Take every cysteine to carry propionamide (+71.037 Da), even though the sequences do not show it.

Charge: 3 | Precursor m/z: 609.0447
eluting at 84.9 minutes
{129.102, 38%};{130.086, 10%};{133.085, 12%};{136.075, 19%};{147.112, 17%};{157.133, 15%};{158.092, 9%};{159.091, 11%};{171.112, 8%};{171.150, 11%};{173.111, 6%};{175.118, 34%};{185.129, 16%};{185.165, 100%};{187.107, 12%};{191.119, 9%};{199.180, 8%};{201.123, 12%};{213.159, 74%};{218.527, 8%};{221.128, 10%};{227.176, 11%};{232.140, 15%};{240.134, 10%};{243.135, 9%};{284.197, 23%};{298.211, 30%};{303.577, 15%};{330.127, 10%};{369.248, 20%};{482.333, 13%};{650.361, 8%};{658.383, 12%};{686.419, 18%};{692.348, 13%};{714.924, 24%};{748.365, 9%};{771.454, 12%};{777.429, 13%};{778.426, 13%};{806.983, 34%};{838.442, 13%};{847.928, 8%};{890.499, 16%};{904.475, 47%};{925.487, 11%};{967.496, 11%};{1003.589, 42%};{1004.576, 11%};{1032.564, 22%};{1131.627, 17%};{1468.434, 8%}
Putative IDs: {"VLALLALVKPEVW(diox)TLK": "likely, 80%"}
Explained peaks:
- y1, 147.112
- y7, 904.475
- y8, 1032.564
- y9, 1131.627
- y11++, 658.383
- y12++, 714.924
- y14++, 806.983
- b2, 213.159
- b3, 284.197
- y1-H2O, 129.102
- y1-NH3, 130.086
- a2, 185.165
- int. LA-CO, 157.133
- int. LA, 185.129
- int. LL-CO, 199.180
- int. LL, 227.176
- int. LAL, 298.211
- int. ALLA, 369.248
- imm W, 159.091

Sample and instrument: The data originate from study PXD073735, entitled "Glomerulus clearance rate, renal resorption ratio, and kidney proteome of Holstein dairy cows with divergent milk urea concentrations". The analysed material came from Bos taurus. Recorded for this sample: strain: German Holstein; material: kidney cortex and medulla; medium: total mixed ration, 15% crude protein. The sample was digested using trypsin. Note that the instrument was Q Exactive HF.